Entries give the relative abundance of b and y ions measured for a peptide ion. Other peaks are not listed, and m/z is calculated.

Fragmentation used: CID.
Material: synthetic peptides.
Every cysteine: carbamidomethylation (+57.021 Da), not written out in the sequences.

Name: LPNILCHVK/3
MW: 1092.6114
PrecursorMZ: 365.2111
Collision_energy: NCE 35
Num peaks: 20
147.11 13 y1
192.12 2 y3²⁺
211.14 17 b2
246.18 8 y2
272.14 4 y4²⁺
325.19 10 b3
328.68 14 y5²⁺
383.24 9 y3
385.22 5 y6²⁺
424.73 17 b7²⁺
438.27 33 b4
442.24 77 y7²⁺
490.77 999 y8²⁺
543.27 40 y4
551.36 5 b5
656.35 25 y5
711.39 2 b6
769.44 7 y6
848.44 1 b7
883.48 1 y7

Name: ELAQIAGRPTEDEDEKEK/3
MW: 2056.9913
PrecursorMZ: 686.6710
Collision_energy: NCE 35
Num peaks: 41
202.63 1 y3²⁺
243.13 26 b2
267.15 3 y4²⁺
276.16 6 y2
314.17 25 b3
324.66 3 y5²⁺
389.18 15 y6²⁺
404.25 23 y3
420.24 8 b8²⁺
442.23 41 b4
446.70 18 y7²⁺
511.22 14 y8²⁺
519.29 8 b10²⁺
533.29 36 y4
555.31 49 b5
610.27 69 y10²⁺
626.35 43 b6
641.33 17 b12²⁺
648.32 35 y5
688.32 2 y11²⁺
705.85 2 b13²⁺
716.83 496 y12²⁺
752.35 969 y13²⁺
763.36 10 b14²⁺
777.36 28 y6
808.89 999 y14²⁺
839.47 19 b8
872.92 318 y15²⁺
892.39 32 y7
908.44 546 y16²⁺
936.53 3 b9
956.45 18 b17²⁺
964.98 10 y17²⁺
1021.43 11 y8
1037.57 2 b10
1122.48 7 y9
1166.62 4 b11
1219.53 43 y10
1281.64 4 b12
1432.66 1 y12
1525.71 1 b14

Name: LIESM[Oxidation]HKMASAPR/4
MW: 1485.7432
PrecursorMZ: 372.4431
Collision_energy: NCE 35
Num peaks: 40
136.59 6 y2²⁺
172.11 1 y3²⁺
175.12 11 y1
215.62 9 y4²⁺
227.18 98 b2
251.14 5 y5²⁺
254.14 3 y7³⁺
272.17 106 y2
299.83 2 y8³⁺
316.66 6 y6²⁺
329.50 6 b8³⁺
343.21 29 y3
348.84 7 y9³⁺
353.18 23 b9³⁺
356.22 4 b3
364.18 17 b6²⁺
377.85 6 y10³⁺
380.71 20 y7²⁺
382.19 7 b10³⁺
405.87 33 b11³⁺
420.87 999 y11³⁺
428.22 6 b7²⁺
430.24 37 y4
438.22 14 b12³⁺
443.25 4 b4
449.24 21 y8²⁺
458.56 636 y12³⁺
493.74 6 b8²⁺
501.28 33 y5
522.76 7 y9²⁺
529.26 14 b9²⁺
566.27 27 y10²⁺
572.78 14 b10²⁺
590.29 1 b5
608.30 9 b11²⁺
630.79 4 y11²⁺
632.32 11 y6
727.34 1 b6
760.41 1 y7
855.44 1 b7

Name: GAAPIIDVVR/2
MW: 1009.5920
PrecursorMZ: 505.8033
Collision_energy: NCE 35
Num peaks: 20
175.12 7 y1
200.10 30 b3
274.19 8 y2
297.16 5 b4
301.19 1 y5²⁺
357.73 2 y6²⁺
373.26 10 y3
406.26 999 y7²⁺
410.24 19 b5
441.77 272 y8²⁺
477.29 12 y9²⁺
488.28 52 y4
523.32 24 b6
601.37 38 y5
638.35 6 b7
714.45 15 y6
737.42 10 b8
811.50 158 y7
836.49 12 b9
882.54 8 y8

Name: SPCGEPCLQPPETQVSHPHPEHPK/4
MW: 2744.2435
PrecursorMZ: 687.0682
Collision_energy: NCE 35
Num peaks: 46
244.17 10 y2
281.15 1 y7³⁺
304.16 1 y5²⁺
345.12 4 b3
355.85 4 y9³⁺
381.22 11 y3
402.14 8 b4
421.22 3 y7²⁺
431.55 2 y11³⁺
465.24 4 y12³⁺
508.25 2 y13³⁺
510.27 3 y4
531.19 126 b5
533.26 10 y9²⁺
572.95 901 y15³⁺
607.32 8 y5
615.64 15 y16³⁺
628.24 10 b6
653.33 15 y17³⁺
697.35 45 y12²⁺
706.68 2 y18³⁺
739.03 68 y19³⁺
744.38 2 y6
761.87 7 y13²⁺
788.27 144 b7
789.02 50 b21³⁺
801.05 9 y21³⁺
810.40 102 y14²⁺
834.70 17 b22³⁺
841.43 4 y7
858.93 999 y15²⁺
867.05 3 b23³⁺
886.74 2 y23³⁺
901.35 45 b8
922.96 43 y16²⁺
978.49 2 y8
979.50 5 y17²⁺
1001.44 3 b18²⁺
1029.41 202 b9
1059.51 1 y18²⁺
1065.52 2 y9
1118.50 1 b20²⁺
1126.47 2 b10
1164.59 2 y10
1172.56 1 y20²⁺
1251.55 1 b22²⁺

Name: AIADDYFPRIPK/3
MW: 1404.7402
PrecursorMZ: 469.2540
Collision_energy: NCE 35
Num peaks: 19
147.11 1 y1
185.13 52 b2
244.17 1 y2
256.17 5 b3
257.18 1 y4²⁺
305.71 1 y5²⁺
371.19 1 b4
379.24 2 y6²⁺
460.77 11 y7²⁺
486.22 2 b5
513.35 1 y4
518.28 9 y8²⁺
575.80 49 y9²⁺
611.32 999 y10²⁺
630.32 1 b11²⁺
649.28 1 b6
667.86 11 y11²⁺
757.47 1 y6
796.35 1 b7

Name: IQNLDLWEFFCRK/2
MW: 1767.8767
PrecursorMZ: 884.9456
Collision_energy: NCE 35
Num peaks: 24
303.21 53 y2
356.19 202 b3
463.24 173 y3
469.28 81 b4
584.30 302 b5
593.30 102 y8²⁺
610.31 394 y4
697.39 110 b6
707.35 111 y10²⁺
757.38 863 y5
764.37 781 y11²⁺
811.89 81 b12²⁺
828.40 203 y12²⁺
1012.51 131 b8
1072.50 889 y7
1159.58 87 b9
1185.59 999 y8
1300.61 571 y9
1306.65 52 b10
1413.70 127 y10
1466.68 13 b11
1527.74 385 y11
1622.78 27 b12
1655.80 1 y12

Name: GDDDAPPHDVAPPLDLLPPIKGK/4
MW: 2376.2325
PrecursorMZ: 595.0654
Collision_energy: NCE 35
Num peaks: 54
166.62 1 y3²⁺
173.06 15 b2
204.13 1 y2
223.16 1 y4²⁺
251.51 1 y7³⁺
271.69 3 y5²⁺
288.08 28 b3
289.20 4 y8³⁺
320.21 26 y6²⁺
332.23 3 y3
365.24 1 y10³⁺
376.76 8 y7²⁺
403.11 41 b4
403.16 41 b8²⁺
429.94 28 y12³⁺
433.30 2 y8²⁺
445.31 1 y4
453.62 5 y13³⁺
460.67 10 b9²⁺
474.15 147 b5
490.81 2 y9²⁺
510.21 16 b10²⁺
524.98 4 y15³⁺
542.37 17 y5
545.73 46 b11²⁺
547.35 9 y10²⁺
570.67 22 y16³⁺
603.02 24 y17³⁺
639.42 95 y6
642.78 2 b13²⁺
644.41 111 y12²⁺
659.05 546 y19³⁺
668.25 1 b7
679.92 47 y13²⁺
699.32 5 b14²⁺
735.74 999 y21³⁺
744.38 5 b22³⁺
752.50 7 y7
756.83 13 b15²⁺
774.08 7 y22³⁺
786.97 16 y15²⁺
805.31 9 b8
813.38 42 b16²⁺
865.59 1 y8
869.92 8 b17²⁺
904.03 10 y17²⁺
918.44 4 b18²⁺
920.34 1 b9
966.97 1 b19²⁺
980.61 4 y9
988.07 2 y19²⁺
1019.41 2 b10
1090.44 4 b11
1287.80 1 y12

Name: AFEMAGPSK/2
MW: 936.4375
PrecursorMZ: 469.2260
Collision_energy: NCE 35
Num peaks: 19
147.11 9 y1
219.11 385 b2
230.13 1 y5²⁺
234.14 12 y2
295.65 1 y6²⁺
331.20 68 y3
348.16 164 b3
360.17 21 y7²⁺
388.22 365 y4
433.71 112 y8²⁺
459.26 282 y5
479.20 37 b4
550.23 199 b5
590.30 358 y6
607.25 43 b6
704.31 9 b7
719.34 999 y7
791.34 28 b8
866.41 9 y8

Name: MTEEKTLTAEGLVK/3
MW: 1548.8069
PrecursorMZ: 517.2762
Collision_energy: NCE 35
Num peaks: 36
147.11 3 y1
180.14 3 y3²⁺
233.10 107 b2
246.18 15 y2
273.17 15 y5²⁺
310.14 7 b5²⁺
359.21 92 y7²⁺
359.27 92 y3
362.14 23 b3
415.75 38 y8²⁺
416.29 91 y4
417.21 93 b7²⁺
466.28 15 y9²⁺
467.73 52 b8²⁺
491.18 75 b4
503.25 30 b9²⁺
530.32 45 y10²⁺
545.33 118 y5
567.77 9 b10²⁺
594.85 109 y11²⁺
596.28 19 b11²⁺
616.37 145 y6
619.28 20 b5
652.82 39 b12²⁺
659.37 899 y12²⁺
702.36 78 b13²⁺
709.89 999 y13²⁺
717.41 197 y7
720.32 35 b6
830.50 13 y8
833.41 50 b7
931.55 19 y9
934.46 20 b8
1059.64 1 y10
1191.56 2 b11
1304.64 1 b12

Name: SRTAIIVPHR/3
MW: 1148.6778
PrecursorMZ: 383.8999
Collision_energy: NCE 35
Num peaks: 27
156.59 8 y2²⁺
173.10 4 b3²⁺
175.12 25 y1
205.12 203 y3²⁺
244.14 3 b2
254.65 98 y4²⁺
265.16 13 b5²⁺
311.20 27 y5²⁺
312.18 45 y2
321.70 166 b6²⁺
345.19 2 b3
367.74 5 y6²⁺
371.23 322 b7²⁺
403.26 2 y7²⁺
409.23 999 y3
416.23 17 b4
419.76 3 b8²⁺
453.78 4 y8²⁺
488.29 7 b9²⁺
508.30 125 y4
529.31 170 b5
531.83 2 y9²⁺
621.38 29 y5
642.39 442 b6
734.47 1 y6
741.46 89 b7
838.51 1 b8

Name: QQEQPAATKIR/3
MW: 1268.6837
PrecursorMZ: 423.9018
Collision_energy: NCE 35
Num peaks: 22
175.12 2 y1
208.65 1 y3²⁺
257.12 9 b2
259.18 15 y4²⁺
288.20 8 y2
294.70 29 y5²⁺
330.21 7 y6²⁺
378.74 999 y7²⁺
386.17 20 b3
416.30 9 y3
442.77 93 y8²⁺
507.29 153 y9²⁺
514.23 9 b4
517.35 14 y4
571.32 8 y10²⁺
588.38 24 y5
611.28 1 b5
659.42 3 y6
682.32 2 b6
753.35 1 b7
756.47 5 y7
854.40 1 b8